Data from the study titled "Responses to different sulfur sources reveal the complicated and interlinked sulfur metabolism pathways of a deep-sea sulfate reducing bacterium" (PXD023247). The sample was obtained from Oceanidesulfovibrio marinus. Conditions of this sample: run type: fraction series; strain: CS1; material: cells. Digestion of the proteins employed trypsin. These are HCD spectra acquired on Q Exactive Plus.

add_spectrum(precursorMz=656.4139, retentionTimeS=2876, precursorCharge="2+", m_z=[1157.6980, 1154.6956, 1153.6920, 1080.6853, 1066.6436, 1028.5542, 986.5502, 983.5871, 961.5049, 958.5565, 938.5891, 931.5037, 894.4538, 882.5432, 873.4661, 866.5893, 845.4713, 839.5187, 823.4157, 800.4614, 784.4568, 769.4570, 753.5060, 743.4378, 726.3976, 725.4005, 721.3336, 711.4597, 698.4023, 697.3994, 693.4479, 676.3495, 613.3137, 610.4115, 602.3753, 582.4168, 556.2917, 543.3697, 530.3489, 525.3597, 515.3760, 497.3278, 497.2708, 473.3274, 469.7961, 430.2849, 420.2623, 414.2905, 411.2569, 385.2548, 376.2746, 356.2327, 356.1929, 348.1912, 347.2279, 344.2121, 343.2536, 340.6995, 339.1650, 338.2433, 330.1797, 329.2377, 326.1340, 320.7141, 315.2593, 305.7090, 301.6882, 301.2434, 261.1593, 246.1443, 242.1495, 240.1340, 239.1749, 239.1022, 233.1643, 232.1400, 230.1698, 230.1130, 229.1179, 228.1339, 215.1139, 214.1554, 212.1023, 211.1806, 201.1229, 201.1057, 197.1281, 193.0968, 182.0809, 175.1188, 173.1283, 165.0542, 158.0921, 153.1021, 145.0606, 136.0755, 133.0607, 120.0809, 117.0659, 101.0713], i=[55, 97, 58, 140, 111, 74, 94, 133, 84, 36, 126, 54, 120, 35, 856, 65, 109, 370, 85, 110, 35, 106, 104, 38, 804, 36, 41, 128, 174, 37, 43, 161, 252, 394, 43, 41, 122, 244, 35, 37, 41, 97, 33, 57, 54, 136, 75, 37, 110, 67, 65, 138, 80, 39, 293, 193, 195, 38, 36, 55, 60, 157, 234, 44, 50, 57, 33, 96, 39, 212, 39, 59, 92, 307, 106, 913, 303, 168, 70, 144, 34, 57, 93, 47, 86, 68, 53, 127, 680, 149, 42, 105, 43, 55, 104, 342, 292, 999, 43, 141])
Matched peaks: 175.1188 (y1) | 232.1400 (y2) | 769.4570 (y7) | 882.5432 (y8) | 983.5871 (y9) | 329.2377 (b1) | 430.2849 (b2) | 543.3697 (b3) | 753.5060 (b5) | 866.5893 (b6) | 1080.6853 (b8) | 158.0921 (y1-NH3) | 215.1139 (y2-NH3) | 525.3597 (b3-H2O) | 301.2434 (a1) | 515.3760 (a3) | 230.1698 (tag ion)
Call: (+229.16)-VTLPIIVDGR
Confidence in the match: 0.99
Modifications: a TMT 6/10/11-plex tag on the N-terminus
Monoisotopic mass: 1310.8125 Da
Mass error: +0.6 ppm
Explained intensity: 19%
Bond coverage: 7 of 9
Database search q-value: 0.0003
Observed mass: 1310.813 Da
Residues whose order the peaks leave open: P4-I5, V7-D8